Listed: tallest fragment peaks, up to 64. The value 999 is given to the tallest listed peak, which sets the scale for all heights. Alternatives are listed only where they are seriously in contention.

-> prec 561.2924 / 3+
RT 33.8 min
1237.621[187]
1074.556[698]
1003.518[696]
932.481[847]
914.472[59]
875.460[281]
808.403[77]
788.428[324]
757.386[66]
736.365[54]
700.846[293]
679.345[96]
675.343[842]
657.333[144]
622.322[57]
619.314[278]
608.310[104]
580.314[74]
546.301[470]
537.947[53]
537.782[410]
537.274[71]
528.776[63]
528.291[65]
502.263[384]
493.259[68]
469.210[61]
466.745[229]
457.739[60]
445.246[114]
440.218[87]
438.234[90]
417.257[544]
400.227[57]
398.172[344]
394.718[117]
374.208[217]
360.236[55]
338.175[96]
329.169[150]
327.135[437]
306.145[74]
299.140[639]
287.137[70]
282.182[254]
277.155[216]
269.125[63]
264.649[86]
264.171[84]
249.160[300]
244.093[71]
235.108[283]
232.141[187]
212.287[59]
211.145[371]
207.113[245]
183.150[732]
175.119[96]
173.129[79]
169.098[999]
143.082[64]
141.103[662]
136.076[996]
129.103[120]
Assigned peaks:
ion	m/z
y1 +R	175.119
y2 +G	232.141
y3 +K	360.236
y4 +G	417.257
y5 +E	546.301
y6 +E	675.343
y6²⁺	338.175
y7 +I	788.428
y7²⁺	394.718
y8 +S	875.460
y8²⁺	438.234
y9 +G	932.481
y9²⁺	466.745
y10 +A	1003.518
y10²⁺	502.263
y11 +A	1074.556
y11²⁺	537.782
y12 +Y	1237.621
y12²⁺	619.314
y13²⁺ +Y	700.846
y14²⁺ +I	757.386
b2 +AP	169.098
b3 +I	282.182
b4 +Y	445.246
b5 +Y	608.310
b6 +A	679.345
y4-NH3	400.227
y5-H2O	528.291
y5-H2O²⁺	264.649
y6-H2O	657.333
y6-H2O²⁺	329.169
y9-H2O	914.472
y9-H2O²⁺	457.739
y10-H2O²⁺	493.259
y11-H2O²⁺	528.776
b3-H2O	264.171
a2	141.103
a5	580.314
internal AA	143.082
internal PI-CO	183.150
internal YA-CO	207.113
internal PI	211.145
internal YA	235.108
internal IY-CO	249.160
internal IY	277.155
internal AAGS	287.137
internal YY-CO	299.140
internal YAA	306.145
internal YY	327.135
internal PIY	374.208
internal YYA	398.172
internal IYY	440.218
internal YYAA	469.210
internal PIYY	537.274
imm. Y	136.076
Call: APIYYAAGSIEEGKGR
Match confidence: 0.99
Modified residues: none; Molecular formula: C75H116N20O24; Precursor mass error: +4.9 ppm; Intensity explained: 96%; Bond coverage: 14 of 15; Observed mass: 1680.855 Da; Residues whose order the peaks leave open: A1-P2

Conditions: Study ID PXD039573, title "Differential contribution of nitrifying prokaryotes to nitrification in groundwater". Recorded for this sample: material: groundwater filter biomass (0.2 µm); setting: karstic carbonate rock aquifer groundwater; extract: phenol-chloroform protein extract, in-gel tryptic digest. Protease used: trypsin. Fragmentation: HCD; instrument: Q Exactive HF.